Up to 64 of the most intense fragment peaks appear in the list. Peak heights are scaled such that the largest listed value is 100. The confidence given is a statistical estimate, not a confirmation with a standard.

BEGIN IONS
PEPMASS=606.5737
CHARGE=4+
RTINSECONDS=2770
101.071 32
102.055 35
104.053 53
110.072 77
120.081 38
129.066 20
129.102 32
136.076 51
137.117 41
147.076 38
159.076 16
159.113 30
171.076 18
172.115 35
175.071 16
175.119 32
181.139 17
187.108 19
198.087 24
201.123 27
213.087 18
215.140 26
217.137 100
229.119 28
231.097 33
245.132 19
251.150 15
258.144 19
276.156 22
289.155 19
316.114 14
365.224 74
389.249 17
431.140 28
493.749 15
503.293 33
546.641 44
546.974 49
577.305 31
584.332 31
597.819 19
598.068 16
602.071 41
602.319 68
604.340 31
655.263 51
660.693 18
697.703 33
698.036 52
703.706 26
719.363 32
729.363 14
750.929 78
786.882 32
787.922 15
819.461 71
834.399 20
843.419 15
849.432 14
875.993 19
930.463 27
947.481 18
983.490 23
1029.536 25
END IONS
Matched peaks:
750.929 y13^2+
110.072 imm H
819.461 y14^2+
602.319 precursor-17^4+
655.263 b6-18
546.974 y14^3+ isotope
546.641 y14^3+
602.071 precursor-18^4+
102.055 imm E
503.293 y4
101.071 a1
719.363 y6
175.119 y1
584.332 y15^3+
604.340 y5
930.463 y8-17
703.706 y18^3+
1029.536 y9-17
198.087 b2-18
834.399 y7
875.993 y15^2+
660.693 y17^3+
947.481 y8
389.249 y3
Possible identities: {"QSVENDIHGLRKVIDDTNITR": "99%"}
Modified residues: none
Elemental formula: C101H171N33O36
Calculated monoisotopic mass: 2422.2564 Da
Source protein: Keratin, type I cytoskeletal 18 (KRT18, P05783)
Residues: 176-196
Species: Homo sapiens
Residues whose order the peaks leave open: Q1-V3, N5-D6, G9-V13, I19-T20

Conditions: Sampled organism(s): Homo sapiens. Sample details: strain: MCF-7; material: cell lysate; method: SILAC, Q Exactive; silac pair: MCF-7 vs MCF-7 control. The peptides result from digestion with trypsin. Method used for fragmentation: HCD.